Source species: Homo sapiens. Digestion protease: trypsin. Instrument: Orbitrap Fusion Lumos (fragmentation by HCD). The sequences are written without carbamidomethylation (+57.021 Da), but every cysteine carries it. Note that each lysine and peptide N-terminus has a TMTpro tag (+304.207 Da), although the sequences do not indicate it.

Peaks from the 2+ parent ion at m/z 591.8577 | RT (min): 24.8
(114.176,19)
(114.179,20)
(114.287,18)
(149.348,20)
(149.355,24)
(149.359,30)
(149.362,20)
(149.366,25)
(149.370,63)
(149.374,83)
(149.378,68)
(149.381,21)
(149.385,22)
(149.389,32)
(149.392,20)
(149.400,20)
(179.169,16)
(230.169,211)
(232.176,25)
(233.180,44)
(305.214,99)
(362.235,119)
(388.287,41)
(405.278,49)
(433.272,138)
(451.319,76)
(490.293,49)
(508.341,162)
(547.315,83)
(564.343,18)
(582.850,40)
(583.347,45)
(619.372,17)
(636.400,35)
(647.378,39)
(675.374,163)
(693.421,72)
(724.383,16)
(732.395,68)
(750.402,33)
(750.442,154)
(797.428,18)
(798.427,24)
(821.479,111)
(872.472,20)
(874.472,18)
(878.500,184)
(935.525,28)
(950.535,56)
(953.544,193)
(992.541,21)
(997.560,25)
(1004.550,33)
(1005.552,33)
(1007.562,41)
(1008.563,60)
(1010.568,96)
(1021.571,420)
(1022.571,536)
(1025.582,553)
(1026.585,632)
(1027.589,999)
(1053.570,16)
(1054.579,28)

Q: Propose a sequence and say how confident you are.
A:
  GAGGQGK: 0.99

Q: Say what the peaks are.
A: 305.214 is whole tag | 362.235 is b1 | 405.278 is a2 | 433.272 is b2 | 451.319 is y1 | 490.293 is b3 | 508.341 is y2 | 547.315 is b4 | 582.850 is parent-H2O²⁺ | 583.347 is parent-NH3²⁺ | 619.372 is y3-NH3 | 636.400 is y3 | 647.378 is a5 | 675.374 is b5 | 693.421 is y4 | 732.395 is b6 | 750.442 is y5 | 821.479 is y6